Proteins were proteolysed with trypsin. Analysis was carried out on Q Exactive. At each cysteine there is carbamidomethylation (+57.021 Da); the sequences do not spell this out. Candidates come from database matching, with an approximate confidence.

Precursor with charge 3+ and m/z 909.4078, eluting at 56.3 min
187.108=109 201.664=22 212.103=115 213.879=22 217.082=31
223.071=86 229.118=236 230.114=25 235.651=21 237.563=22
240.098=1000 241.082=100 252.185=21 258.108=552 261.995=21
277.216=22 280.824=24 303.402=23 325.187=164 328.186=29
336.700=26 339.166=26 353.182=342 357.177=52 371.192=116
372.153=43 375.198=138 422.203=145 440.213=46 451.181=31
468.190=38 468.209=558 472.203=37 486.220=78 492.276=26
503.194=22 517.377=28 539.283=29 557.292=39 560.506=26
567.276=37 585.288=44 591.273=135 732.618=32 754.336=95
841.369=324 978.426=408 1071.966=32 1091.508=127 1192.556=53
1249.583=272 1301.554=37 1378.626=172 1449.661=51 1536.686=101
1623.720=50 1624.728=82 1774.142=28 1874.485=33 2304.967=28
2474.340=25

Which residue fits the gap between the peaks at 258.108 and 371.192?
gap=113.084; residue=leucine or isoleucine (L/I); residue mass=113.084

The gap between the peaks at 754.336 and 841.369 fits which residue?
Gap 87.033: serine (S), residue mass 87.032.

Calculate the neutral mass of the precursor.
It is 2725.202 Da, since (m/z − 1.00728) × 3 gives that value.

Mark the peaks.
{"y3": 375.198, "y5": 591.273, "y6": 754.336, "y7": 841.369, "y8": 978.426, "y9": 1091.508, "y10": 1192.556, "y11": 1249.583, "y12": 1378.626, "y13": 1449.661, "y14": 1536.686, "y15": 1623.720, "b2": 258.108, "b3": 371.192, "b4": 486.220, "b5": 585.288, "b2-18": 240.098, "b2-17": 241.082, "b3-18": 353.182, "b4-18": 468.209, "b5-18": 567.276, "a2": 230.114, "a5": 557.292, "internal-VS": 187.108, "internal-SE": 217.082, "internal-LD": 229.118, "internal-LDV": 328.186, "internal-QLD": 357.177, "internal-YSEA": 451.181, "y15 isotope": 1624.728}

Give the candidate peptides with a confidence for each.
EQLDVSGGTSESSAEGTIHSYSEAER
Match probability: 99%

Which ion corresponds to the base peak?
The peak at m/z 240.098 comes from b2-18, that is, the first 2 residues (EQ), charge 1+ after loss of water.

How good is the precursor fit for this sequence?
Since the calculated m/z is 909.4056, the error works out to +2.4 ppm.

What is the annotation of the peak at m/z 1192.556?
The peak at m/z 1192.556 comes from y10, that is, the last 10 residues (TIHSYSEAER), charge 1+.

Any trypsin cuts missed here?
No, none.